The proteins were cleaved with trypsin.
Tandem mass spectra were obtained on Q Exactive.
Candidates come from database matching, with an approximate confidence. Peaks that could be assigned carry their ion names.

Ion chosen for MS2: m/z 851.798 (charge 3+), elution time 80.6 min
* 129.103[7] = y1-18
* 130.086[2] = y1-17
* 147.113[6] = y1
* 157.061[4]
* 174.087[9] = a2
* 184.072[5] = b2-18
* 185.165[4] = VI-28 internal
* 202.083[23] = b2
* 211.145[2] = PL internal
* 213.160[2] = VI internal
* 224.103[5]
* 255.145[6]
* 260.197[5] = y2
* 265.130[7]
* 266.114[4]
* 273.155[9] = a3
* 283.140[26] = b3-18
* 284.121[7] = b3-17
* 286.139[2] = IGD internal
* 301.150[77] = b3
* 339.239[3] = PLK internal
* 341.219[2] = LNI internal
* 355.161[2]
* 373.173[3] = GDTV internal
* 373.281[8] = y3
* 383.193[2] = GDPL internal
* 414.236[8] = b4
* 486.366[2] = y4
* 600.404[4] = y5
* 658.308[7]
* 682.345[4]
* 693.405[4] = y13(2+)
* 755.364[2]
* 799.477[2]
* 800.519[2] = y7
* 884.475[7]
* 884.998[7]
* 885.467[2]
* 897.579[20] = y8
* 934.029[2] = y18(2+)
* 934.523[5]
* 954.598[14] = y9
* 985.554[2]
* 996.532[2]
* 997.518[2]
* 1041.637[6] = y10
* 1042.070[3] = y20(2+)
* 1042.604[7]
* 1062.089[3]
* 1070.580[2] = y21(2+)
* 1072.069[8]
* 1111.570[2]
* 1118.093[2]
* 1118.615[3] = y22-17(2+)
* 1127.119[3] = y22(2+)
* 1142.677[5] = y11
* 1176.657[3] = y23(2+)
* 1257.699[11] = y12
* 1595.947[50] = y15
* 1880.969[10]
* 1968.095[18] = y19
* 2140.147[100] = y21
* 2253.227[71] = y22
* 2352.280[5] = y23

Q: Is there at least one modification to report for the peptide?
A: No, none.

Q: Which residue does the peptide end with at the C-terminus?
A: Lysine (K)

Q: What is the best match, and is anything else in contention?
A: NSVIGDTVGDPLKDTSGPSLNILIK [99%]

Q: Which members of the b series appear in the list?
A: b2, b3 and b4.

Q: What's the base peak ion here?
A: The peak at m/z 2140.147 is assigned to y21, which represents the last 21 residues (GDTVGDPLKDTSGPSLNILIK), charge 1+.

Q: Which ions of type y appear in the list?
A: y1, y2, y3, y4, y5, y7, y8, y9, y10, y11, y12, y13, y15, y18, y19, y20, y21, y22 and y23.

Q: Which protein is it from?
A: H(+)-exporting diphosphatase (PF3D7_1456800, Q8IKR1), residues 666 to 690.